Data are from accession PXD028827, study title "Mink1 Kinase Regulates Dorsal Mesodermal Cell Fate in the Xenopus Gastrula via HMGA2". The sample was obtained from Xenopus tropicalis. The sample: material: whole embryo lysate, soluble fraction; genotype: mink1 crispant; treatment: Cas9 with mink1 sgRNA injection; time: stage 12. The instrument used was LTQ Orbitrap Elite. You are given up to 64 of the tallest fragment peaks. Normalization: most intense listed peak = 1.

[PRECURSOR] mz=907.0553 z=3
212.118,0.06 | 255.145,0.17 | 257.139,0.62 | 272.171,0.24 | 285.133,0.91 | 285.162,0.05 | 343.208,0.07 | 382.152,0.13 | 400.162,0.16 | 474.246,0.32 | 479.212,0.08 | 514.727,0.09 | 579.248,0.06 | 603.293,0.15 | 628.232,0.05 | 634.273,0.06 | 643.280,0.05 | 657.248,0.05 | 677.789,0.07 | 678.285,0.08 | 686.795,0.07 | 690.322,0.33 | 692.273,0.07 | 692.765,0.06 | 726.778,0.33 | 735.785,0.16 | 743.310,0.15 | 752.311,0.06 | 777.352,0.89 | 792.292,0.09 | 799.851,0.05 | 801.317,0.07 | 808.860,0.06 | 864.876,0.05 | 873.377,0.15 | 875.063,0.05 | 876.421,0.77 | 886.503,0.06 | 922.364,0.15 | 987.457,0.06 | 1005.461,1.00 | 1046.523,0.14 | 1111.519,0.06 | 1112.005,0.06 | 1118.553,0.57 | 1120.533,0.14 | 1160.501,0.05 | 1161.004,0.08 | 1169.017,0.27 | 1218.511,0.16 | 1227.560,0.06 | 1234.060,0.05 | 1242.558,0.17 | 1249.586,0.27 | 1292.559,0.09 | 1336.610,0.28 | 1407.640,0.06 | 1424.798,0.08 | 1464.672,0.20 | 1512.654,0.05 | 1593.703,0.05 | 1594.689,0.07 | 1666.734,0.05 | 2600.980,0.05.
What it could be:
* HFDSTGRSS[+79.9663]AEGASMIEVSSEMAPR, less likely
* HFDS[+79.9663]TGRSSAEGASMIEVSSEMAPR, less likely
* HFDSTGRS[+79.9663]SAEGASMIEVSSEMAPR, less likely
* HFDST[+79.9663]GRSSAEGASMIEVSSEMAPR, less likely
Same sequence; the site is what is uncertain.
Marked peaks (best match):
m/z 255.145: y2-NH3
m/z 257.139: a2
m/z 272.171: y2
m/z 285.133: b2
m/z 343.208: y3
m/z 382.152: b3-H2O
m/z 400.162: b3
m/z 474.246: y4
m/z 479.212: b9-H3PO4++
m/z 514.727: b10-H3PO4++
m/z 579.248: b11-H3PO4++
m/z 603.293: y5
m/z 628.232: b11++
m/z 643.280: b13-H3PO4++
m/z 686.795: b14-H3PO4++
m/z 690.322: y6
m/z 692.273: b13++
m/z 692.765: b13++ isotope
m/z 726.778: b14-H2O++
m/z 735.785: b14++
m/z 752.311: b15-H3PO4++
m/z 777.352: y7
m/z 792.292: b15-H2O++
m/z 801.317: b15++
m/z 808.860: b16-H3PO4++
m/z 873.377: b17-H3PO4++
m/z 876.421: y8
m/z 922.364: b17++
m/z 987.457: y9-H2O
m/z 1005.461: y9
m/z 1111.519: y22-H3PO4++
m/z 1112.005: y22-H3PO4++ isotope
m/z 1118.553: y10
m/z 1160.501: y22++
m/z 1161.004: y22++ isotope
m/z 1169.017: y23-H3PO4++
m/z 1242.558: y24-H3PO4++
m/z 1249.586: y11
m/z 1336.610: y12
m/z 1407.640: y13
m/z 1464.672: y14
m/z 1593.703: y15
m/z 1594.689: y15 isotope